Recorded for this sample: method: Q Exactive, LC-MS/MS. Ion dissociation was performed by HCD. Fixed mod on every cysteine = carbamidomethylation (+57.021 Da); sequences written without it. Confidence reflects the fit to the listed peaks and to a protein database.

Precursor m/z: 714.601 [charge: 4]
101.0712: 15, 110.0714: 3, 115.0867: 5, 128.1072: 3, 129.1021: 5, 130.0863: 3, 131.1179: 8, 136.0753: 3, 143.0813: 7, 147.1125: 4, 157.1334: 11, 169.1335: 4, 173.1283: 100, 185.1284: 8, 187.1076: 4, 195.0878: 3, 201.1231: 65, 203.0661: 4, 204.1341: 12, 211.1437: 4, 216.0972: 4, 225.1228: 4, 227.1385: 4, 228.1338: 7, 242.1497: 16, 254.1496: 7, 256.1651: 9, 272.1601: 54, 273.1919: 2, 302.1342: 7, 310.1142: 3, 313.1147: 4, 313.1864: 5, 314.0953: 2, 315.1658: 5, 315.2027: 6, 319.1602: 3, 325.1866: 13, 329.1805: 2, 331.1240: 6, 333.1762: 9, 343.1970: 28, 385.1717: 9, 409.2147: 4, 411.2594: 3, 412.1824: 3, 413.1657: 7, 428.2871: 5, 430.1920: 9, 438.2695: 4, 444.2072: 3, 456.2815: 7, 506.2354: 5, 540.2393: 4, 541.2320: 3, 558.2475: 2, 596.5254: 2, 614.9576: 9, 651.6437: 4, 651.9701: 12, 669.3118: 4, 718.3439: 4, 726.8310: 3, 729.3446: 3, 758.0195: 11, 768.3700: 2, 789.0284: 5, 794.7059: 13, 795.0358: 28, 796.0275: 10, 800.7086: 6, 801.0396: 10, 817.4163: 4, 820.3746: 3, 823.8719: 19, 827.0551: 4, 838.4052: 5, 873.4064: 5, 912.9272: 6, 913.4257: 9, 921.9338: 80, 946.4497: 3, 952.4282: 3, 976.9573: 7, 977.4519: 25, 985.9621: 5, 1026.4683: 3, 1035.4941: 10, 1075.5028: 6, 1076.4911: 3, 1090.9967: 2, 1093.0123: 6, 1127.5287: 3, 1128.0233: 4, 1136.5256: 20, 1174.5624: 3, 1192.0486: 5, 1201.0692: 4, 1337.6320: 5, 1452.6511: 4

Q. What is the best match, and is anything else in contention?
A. SLAALQSDVQPVGHDYVEEVRNDEGK
Reliability: firm, 99%

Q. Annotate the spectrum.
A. {"imm. Q": 101.0712, "imm. H": 110.0714, "int(AA-CO)": 115.0867, "y1-H2O": 129.1021, "y1-NH3": 130.0863, "imm. Y": 136.0753, "int(AA)": 143.0813, "y1": 147.1125, "int(LA-CO)": 157.1334, "a2": 173.1283, "int(LA)": 185.1284, "y2-NH3": 187.1076, "int(GH)": 195.0878, "b2": 201.1231, "int(SD)": 203.0661, "y2": 204.1341, "int(QS)": 216.0972, "int(VQ)": 228.1338, "int(LQ)": 242.1497, "b3-H2O": 254.1496, "int(LAA)": 256.1651, "b3": 272.1601, "int(SDV)": 302.1342, "int(GHD)": 310.1142, "int(QSD-H2O)": 313.1147, "int(ALQ)": 313.1864, "y3-H2O": 315.1658, "a4": 315.2027, "b4-H2O": 325.1866, "int(LQS)": 329.1805, "int(QSD)": 331.1240, "y3": 333.1762, "b4": 343.1970, "y7++": 409.2147, "a5": 428.2871, "y4-H2O": 430.1920, "b5-H2O": 438.2695, "int(LQSD)": 444.2072, "b5": 456.2815, "int(PVGHD)": 506.2354, "y16+++": 614.9576, "y6": 718.3439, "y12++": 726.8310, "y20+++": 758.0195, "y21+++": 800.7086, "y21+++ M+1": 801.0396, "y7": 817.4163, "y14++": 823.8719, "y22+++": 838.4052, "y15++": 873.4064, "y16-H2O++": 912.9272, "y16-NH3++": 913.4257, "y16++": 921.9338, "y8": 946.4497, "y17-H2O++": 976.9573, "y17-NH3++": 977.4519, "y17++": 985.9621, "y18++": 1035.4941, "y9": 1075.5028, "y19++": 1093.0123, "y20-H2O++": 1127.5287, "y20-H2O++ M+1": 1128.0233, "y20++": 1136.5256, "y10": 1174.5624, "y21-NH3++": 1192.0486, "y11": 1337.6320, "y12": 1452.6511}